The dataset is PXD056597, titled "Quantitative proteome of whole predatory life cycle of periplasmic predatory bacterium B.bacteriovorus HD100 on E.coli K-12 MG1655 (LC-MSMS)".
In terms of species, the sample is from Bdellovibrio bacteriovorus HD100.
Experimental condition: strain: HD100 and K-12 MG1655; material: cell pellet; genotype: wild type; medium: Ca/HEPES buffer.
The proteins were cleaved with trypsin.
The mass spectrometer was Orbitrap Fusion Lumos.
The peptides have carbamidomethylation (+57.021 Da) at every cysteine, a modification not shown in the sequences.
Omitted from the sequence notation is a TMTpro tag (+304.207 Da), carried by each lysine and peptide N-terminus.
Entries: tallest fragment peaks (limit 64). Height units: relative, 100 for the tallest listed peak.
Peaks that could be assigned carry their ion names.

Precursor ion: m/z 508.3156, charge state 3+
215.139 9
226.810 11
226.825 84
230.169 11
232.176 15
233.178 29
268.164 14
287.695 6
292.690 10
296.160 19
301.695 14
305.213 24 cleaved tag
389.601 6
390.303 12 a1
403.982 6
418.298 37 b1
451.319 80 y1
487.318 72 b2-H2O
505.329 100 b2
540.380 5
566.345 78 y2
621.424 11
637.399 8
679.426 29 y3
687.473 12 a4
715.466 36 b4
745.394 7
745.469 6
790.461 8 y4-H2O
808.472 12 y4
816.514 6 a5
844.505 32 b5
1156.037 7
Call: ISPIELDK - 99%
Modifications: only the fixed ones
Chemical formula: C57[13C]14H121N11[15N]4O20
Monoisotopic mass: 1521.9263 Da
Matched intensity: 66%
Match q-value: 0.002
From protein: Uncharacterized protein (Bd2429, Q6MKG4)
Organism: Bdellovibrio bacteriovorus